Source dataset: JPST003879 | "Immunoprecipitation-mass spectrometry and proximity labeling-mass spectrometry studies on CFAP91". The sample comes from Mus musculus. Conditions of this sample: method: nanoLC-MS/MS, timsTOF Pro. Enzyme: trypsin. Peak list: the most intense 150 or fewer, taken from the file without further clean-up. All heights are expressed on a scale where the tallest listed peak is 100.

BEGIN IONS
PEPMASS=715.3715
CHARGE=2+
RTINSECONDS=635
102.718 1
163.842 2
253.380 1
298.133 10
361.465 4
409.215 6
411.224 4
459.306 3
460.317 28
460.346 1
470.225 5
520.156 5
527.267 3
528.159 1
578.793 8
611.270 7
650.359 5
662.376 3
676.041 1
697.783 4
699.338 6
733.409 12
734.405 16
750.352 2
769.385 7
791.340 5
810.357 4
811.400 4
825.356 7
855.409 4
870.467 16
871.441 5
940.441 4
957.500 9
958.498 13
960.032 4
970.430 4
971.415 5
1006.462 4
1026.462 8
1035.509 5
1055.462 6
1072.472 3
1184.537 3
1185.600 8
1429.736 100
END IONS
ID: MIDLSHASDTLVK (prob. 0.99)
Monoisotopic mass: 1428.7283 Da; Share of listed intensity explained: 51%; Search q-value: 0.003; Neutral mass: 1428.728 Da; Cleavage: one end was not made by the enzyme
Fragment matches: 460.317 = y4; 662.376 = y6; 733.409 = y7; 750.352 = b7-H2O; 855.409 = b8; 870.467 = y8; 957.500 = y9; 970.430 = b9; 1185.600 = y11; 1429.736 = p